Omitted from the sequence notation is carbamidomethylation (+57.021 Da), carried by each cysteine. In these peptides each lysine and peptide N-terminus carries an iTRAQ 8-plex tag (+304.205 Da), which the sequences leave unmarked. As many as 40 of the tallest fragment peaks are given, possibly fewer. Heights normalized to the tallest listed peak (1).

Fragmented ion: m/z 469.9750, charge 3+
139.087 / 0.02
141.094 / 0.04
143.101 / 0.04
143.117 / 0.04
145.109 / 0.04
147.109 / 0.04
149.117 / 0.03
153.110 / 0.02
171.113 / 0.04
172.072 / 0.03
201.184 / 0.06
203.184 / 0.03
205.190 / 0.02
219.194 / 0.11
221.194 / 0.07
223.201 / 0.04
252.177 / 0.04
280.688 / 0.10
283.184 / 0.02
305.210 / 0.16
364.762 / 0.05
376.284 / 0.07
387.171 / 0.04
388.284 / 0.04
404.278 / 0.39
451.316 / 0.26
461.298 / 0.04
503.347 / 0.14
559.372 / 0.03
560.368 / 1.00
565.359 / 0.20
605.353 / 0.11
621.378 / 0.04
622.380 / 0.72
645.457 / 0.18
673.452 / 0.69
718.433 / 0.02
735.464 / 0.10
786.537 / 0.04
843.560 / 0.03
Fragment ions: int GL-CO (143.117) | int GL (171.113) | int GN (172.072) | y2++ (283.184) | cleaved tag (305.210) | a1 (376.284) | b1 (404.278) | y1 (451.316) | b2 (503.347) | b3 (560.368) | y2 (565.359) | y3-NH3 (605.353) | y3 (622.380) | a4 (645.457) | b4 (673.452) | y4-NH3 (718.433) | y4 (735.464) | b5 (786.537) | b6 (843.560)
What it could be:
#1 VVGLLGNK | confident, 99%
Modifications: only the fixed ones
Calculated monoisotopic mass: 1406.9071 Da
Precursor mass error: -2.8 ppm
Intensity explained: 82%
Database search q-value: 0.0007
From protein: Large ribosomal subunit protein uL3c (rpl3, A0T0H8)
Protein positions: 2-9

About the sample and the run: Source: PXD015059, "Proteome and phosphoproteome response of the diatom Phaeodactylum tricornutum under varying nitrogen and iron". This sample is of Phaeodactylum tricornutum origin. Conditions of this sample: material: cells. Protease: trypsin. Instrument: LTQ Orbitrap Velos.